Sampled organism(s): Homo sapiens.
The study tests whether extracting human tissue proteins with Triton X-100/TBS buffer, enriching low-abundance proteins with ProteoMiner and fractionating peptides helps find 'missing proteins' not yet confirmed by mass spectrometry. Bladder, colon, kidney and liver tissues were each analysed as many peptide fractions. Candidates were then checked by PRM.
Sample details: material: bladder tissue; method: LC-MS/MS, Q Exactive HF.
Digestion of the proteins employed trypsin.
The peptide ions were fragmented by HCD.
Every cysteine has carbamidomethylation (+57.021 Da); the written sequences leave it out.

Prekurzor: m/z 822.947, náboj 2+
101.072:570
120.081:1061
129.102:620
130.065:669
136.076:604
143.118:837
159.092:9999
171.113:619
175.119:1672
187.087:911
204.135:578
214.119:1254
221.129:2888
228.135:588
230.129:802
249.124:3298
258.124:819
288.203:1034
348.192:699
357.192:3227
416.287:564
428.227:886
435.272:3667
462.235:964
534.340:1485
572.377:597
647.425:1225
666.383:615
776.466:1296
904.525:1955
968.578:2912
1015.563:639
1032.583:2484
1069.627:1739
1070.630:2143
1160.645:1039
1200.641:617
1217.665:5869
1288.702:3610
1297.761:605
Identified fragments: 175.119: y1+ | 288.203: y2+ | 435.272: y3+ | 534.340: y4+ | 647.425: y5+ | 776.466: y6+ | 904.525: y7+ | 1032.583: y8+ | 1160.645: y9+ | 1217.665: y10+ | 1288.702: y11+ | 171.113: b2+ | 357.192: b3+ | 428.227: b4+ | 1015.563: y8-NH3+ | 1200.641: y10-NH3+ | 143.118: a2+ | 230.129: internal WA-CO | 258.124: internal WA | 101.072: immonium Q | 120.081: immonium F | 159.092: immonium W
Best hit: GLWAGQQQELVFLR 0.99
Explained intensity: 67%
Order taken from the database: G1-L2